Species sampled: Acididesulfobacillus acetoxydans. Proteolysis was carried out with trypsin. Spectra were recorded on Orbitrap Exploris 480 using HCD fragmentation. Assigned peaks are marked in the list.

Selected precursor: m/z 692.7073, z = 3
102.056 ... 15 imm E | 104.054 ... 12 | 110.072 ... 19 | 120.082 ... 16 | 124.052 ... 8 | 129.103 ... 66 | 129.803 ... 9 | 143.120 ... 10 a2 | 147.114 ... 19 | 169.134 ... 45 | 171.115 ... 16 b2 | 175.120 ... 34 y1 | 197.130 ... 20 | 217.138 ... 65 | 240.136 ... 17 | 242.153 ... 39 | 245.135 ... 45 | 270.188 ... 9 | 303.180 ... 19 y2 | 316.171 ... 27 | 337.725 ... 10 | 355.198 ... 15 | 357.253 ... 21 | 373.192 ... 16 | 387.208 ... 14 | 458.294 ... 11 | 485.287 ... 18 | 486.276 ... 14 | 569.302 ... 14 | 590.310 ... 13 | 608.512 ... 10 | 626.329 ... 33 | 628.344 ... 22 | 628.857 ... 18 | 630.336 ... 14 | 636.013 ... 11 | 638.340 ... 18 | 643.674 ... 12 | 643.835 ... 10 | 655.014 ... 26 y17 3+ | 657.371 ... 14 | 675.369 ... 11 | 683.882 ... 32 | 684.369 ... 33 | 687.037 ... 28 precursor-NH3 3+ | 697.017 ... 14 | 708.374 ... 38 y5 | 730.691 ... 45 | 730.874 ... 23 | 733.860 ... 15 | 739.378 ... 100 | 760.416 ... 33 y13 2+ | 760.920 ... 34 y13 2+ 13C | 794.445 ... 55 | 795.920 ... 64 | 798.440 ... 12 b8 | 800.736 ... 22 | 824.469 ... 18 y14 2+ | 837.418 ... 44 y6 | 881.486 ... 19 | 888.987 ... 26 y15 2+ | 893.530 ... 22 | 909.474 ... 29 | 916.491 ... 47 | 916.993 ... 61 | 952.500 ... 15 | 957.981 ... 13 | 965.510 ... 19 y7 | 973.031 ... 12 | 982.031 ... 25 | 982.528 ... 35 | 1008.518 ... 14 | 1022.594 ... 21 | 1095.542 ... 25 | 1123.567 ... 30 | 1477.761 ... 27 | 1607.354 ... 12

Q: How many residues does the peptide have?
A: A total of 18 residues.

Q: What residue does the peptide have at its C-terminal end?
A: The residue is arginine (R).

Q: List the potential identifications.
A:
#1 LGEEKAGLLAEKEYLEQR (confidence 99%)